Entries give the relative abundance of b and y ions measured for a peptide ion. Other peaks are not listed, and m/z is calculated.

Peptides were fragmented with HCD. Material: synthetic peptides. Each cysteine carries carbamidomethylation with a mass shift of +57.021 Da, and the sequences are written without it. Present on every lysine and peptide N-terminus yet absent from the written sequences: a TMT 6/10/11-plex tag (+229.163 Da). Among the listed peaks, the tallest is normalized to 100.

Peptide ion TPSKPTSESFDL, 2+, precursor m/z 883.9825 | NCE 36
{247.129, 10} (y2); {331.218, 100} (b1); {428.271, 3} (b2); {515.303, 6} (b3); {535.834, 17} (b6(2+));
{579.350, 14} (b7(2+)); {643.871, 70} (b8(2+)); {687.387, 56} (b9(2+)); {718.877, 4} (y11(2+)); {760.922, 15} (b10(2+));
{818.435, 98} (b11(2+)); {872.561, 14} (b4); {895.404, 12} (y8); {1252.662, 5} (y9); {1286.736, 3} (b8);
{1339.694, 5} (y10); {1436.747, 31} (y11)

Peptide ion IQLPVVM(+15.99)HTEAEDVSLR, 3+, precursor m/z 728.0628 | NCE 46
{175.119, 44} (y1); {288.203, 7} (y2); {343.254, 39} (b1); {375.235, 7} (y3); {471.313, 100} (b2);
{474.303, 40} (y4); {584.397, 99} (b3); {589.330, 9} (y5); {681.450, 12} (b4); {718.373, 2} (y6);
{780.518, 33} (b5); {789.410, 12} (y7); {879.586, 11} (b6); {918.453, 11} (y8); {1019.500, 14} (y9);
{1156.559, 4} (y10)

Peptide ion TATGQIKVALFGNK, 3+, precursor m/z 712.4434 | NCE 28
{331.218, 14} (b1); {376.276, 14} (y1); {402.255, 10} (b2); {490.319, 8} (y2); {503.303, 8} (b3);
{547.340, 42} (y3); {579.866, 58} (b7(2+)); {629.400, 76} (b8(2+)); {664.919, 77} (b9(2+)); {667.932, 13} (y8(2+));
{694.409, 50} (y4); {721.461, 100} (b10(2+)); {724.474, 7} (y9(2+)); {794.995, 46} (b11(2+)); {801.467, 10} (b6);
{807.493, 17} (y5); {817.014, 17} (y11(2+)); {823.506, 10} (b12(2+)); {867.538, 12} (y12(2+)); {878.530, 27} (y6);
{880.527, 8} (b13(2+)); {903.056, 26} (y13(2+)); {977.598, 17} (y7)

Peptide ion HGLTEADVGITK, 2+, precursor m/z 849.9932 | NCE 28
{367.229, 100} (b1); {376.276, 39} (y1); {424.251, 27} (b2); {477.248, 9} (b7(2+)); {477.323, 38} (y2);
{537.335, 47} (b3); {590.407, 9} (y3); {638.382, 18} (b4); {647.429, 38} (y4); {746.497, 82} (y5);
{767.425, 32} (b5); {932.561, 31} (y7); {953.489, 78} (b7); {1052.557, 24} (b8); {1061.604, 16} (y8);
{1109.579, 10} (b9); {1162.652, 31} (y9); {1222.663, 11} (b10); {1275.736, 8} (y10); {1332.757, 51} (y11)

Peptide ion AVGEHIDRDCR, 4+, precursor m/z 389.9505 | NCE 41
{175.119, 20} (y1); {301.207, 100} (b1); {303.642, 16} (y4(2+)); {324.487, 4} (y7(3+)); {335.150, 85} (y2);
{361.156, 8} (y5(2+)); {362.203, 2} (b5(2+)); {400.276, 34} (b2); {417.698, 19} (y6(2+)); {450.177, 14} (y3);
{457.297, 46} (b3); {476.258, 1} (b7(2+)); {486.227, 5} (y7(2+)); {579.259, 2} (y9(2+)); {586.340, 21} (b4);
{606.278, 1} (y4); {628.794, 1} (y10(2+)); {723.399, 1} (b5)

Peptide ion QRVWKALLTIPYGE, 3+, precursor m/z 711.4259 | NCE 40
{148.060, 18} (y1); {205.082, 23} (y2); {257.669, 2} (b2(2+)); {358.229, 2} (b1); {368.145, 22} (y3);
{465.198, 31} (y4); {514.330, 4} (b2); {578.871, 14} (b5(2+)); {613.398, 2} (b3); {614.390, 53} (b6(2+));
{670.932, 100} (b7(2+)); {727.474, 97} (b8(2+)); {777.998, 98} (b9(2+)); {799.478, 2} (b4); {834.540, 8} (b10(2+))